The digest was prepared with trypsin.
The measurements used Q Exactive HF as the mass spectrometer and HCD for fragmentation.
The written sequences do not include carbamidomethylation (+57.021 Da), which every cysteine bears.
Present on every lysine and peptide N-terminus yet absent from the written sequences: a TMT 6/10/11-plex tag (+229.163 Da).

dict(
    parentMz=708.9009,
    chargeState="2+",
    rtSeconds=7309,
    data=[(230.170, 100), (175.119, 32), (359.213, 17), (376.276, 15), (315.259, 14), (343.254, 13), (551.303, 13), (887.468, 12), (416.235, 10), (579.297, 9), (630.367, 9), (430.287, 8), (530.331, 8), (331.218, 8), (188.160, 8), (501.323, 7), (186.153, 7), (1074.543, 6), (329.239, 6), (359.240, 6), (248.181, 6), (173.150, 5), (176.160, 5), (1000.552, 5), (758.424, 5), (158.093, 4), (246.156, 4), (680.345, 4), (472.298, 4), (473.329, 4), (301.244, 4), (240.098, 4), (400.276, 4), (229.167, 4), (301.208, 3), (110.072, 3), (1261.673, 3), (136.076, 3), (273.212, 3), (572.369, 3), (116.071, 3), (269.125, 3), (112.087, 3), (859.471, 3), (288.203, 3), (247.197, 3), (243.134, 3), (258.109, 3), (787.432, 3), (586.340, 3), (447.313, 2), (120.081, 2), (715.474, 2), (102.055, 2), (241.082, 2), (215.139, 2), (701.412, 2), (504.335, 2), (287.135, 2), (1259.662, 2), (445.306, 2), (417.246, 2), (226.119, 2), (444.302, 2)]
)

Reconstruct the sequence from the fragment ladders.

Precursor: m/z 708.9009; charge: 2+; neutral mass: 1415.787 Da.

Series: y; read from: C-terminus; start: water plus a proton (19.018):
y1 175.119: +156.101 = R
y3 417.246: +242.127 = possibly E + L/I
y4 530.331: +113.085 = L/I
y6 787.432: +257.101 = possibly A + W, or C(+57.02) + P, or E + Q
y? 1074.543: +287.111 = possibly T + W
From the last y ion to the intact peptide (MH+): 342.25 = L/I with the terminal +229.16

b series, reading in from the N-terminus, initial value a proton (1.007):
b1 343.254: +342.247 = L/I with the terminal +229.16
b2 430.287: +87.033 = S
b3 501.323: +71.036 = A
b4 630.367: +129.044 = E
b5 758.424: +128.057 = Q
b6 887.468: +129.044 = E
b7 1000.552: +113.084 = L/I
MH+ less water exceeds the last b ion by 398.23, corresponding to an unassigned stretch

From these steps alone: LSAEQEL[242.127]R. Read L as L or I.

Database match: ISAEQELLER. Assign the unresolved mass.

242.127 = LE (calculated 242.127)
Whole peptide: calculated 1415.782 Da, measured 1415.787.

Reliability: almost certain, 99%
Explained peaks: immonium E at 102.06 | immonium R-NH3 at 112.09 | y1-NH3 at 158.09 | y1 at 175.12 | whole tag at 230.17 | y2-NH3 at 287.14 | a1 at 315.26 | b1 at 343.25 | y3 at 417.25 | b2 at 430.29 | a3 at 473.33 | b3 at 501.32 | y4 at 530.33 | b4 at 630.37 | b5 at 758.42 | y6 at 787.43 | a6 at 859.47 | b6 at 887.47 | b7 at 1000.55 | y9 at 1074.54